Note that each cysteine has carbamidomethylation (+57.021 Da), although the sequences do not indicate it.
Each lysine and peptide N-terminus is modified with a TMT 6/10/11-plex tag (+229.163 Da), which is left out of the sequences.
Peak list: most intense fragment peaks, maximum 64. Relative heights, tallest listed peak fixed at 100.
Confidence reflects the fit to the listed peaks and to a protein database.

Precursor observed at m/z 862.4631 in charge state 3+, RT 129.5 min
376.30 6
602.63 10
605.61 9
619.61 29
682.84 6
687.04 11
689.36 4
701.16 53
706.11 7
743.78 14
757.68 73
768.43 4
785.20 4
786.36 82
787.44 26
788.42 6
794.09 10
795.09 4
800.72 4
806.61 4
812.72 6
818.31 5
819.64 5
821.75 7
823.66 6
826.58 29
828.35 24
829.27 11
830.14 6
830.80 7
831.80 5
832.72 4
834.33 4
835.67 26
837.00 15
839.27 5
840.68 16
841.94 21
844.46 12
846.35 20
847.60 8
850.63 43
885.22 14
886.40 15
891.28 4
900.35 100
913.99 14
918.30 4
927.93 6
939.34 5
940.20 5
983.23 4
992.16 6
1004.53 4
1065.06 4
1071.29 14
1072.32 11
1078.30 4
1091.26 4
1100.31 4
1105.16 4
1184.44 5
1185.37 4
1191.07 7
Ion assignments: 376.30 y1, 619.61 b9 2+, 689.36 y4, 701.16 b10 2+, 757.68 b11 2+, 768.43 y5-H2O, 786.36 y5, 787.44 y5 M+1, 828.35 b5, 829.27 b5 M+1, 850.63 b12 2+, 885.22 y6, 900.35 b13 2+, 1071.29 y7, 1072.32 y7 M+1
Likeliest peptide: QIIEDQSGHYIWVPSPEK isolated at M+1, probability 70%; or QIIEDQ[Deamidated]SGHYIWVPSPEK, probability 10%
The 1 Da shift has two readings: isotope or deamidation.
Observed mass: 2584.367 Da (M+1 peak)

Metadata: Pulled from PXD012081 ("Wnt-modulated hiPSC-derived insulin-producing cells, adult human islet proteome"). Species sampled: Homo sapiens. Conditions of this sample: run type: fraction series; material: hiPSC-derived pancreatic endocrine cells and adult pancreatic islets (mixed in TMT pool); extract: basic pH reversed-phase peptide fraction. Digested with trypsin. Instrument = Orbitrap Fusion; fragmentation = CID. MS2 resolution: low (0.5 m/z tolerance).